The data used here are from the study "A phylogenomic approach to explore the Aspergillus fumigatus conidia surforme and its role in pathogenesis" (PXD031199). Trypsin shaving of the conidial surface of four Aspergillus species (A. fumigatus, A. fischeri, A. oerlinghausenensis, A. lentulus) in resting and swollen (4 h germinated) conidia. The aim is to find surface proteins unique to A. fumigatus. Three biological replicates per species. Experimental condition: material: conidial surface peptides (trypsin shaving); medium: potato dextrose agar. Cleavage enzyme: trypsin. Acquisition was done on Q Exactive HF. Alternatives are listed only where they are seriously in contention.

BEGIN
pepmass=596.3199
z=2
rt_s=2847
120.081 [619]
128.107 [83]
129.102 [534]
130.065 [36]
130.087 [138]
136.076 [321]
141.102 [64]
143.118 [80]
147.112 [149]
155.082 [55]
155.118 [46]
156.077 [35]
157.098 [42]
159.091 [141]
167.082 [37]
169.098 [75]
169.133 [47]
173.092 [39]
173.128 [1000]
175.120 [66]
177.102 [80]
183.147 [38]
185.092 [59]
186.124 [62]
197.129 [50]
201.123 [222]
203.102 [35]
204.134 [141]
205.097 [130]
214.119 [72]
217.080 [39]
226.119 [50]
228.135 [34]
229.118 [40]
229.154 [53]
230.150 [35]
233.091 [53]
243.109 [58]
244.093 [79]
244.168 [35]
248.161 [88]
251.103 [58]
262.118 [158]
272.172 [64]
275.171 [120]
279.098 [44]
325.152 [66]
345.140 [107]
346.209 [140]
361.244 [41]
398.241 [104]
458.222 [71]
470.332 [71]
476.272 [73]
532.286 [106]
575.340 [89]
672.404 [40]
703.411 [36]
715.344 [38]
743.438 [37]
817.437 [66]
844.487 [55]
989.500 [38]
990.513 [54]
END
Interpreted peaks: 120.08 [F immonium], 129.10 [y1-H2O], 130.09 [y1-NH3], 147.11 [y1], 177.10 [a2], 205.10 [b2], 228.14 [int GGL], 230.15 [y2-H2O], 248.16 [y2], 262.12 [b3], 361.24 [y3], 476.27 [y4], 575.34 [y5], 817.44 [y7]
ID: FGGLNQVDITK
Certainty: high, 99%
Alternatives: none found
Molecular formula: C53H86N14O17; Monoisotopic mass: 1190.6295 Da; Precursor error: -3.6 ppm; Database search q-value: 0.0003; Observed mass: 1190.625 Da; Residues the ladder does not order: F1-G2, N5-Q6
Probably mixed in: TVTDQLWAAGK, 2+, precursor 595.31. Ions: 201.12 [b2], 204.13 [y2], 275.17 [y3], 346.21 [y4], 532.29 [y5], 989.50 [y9]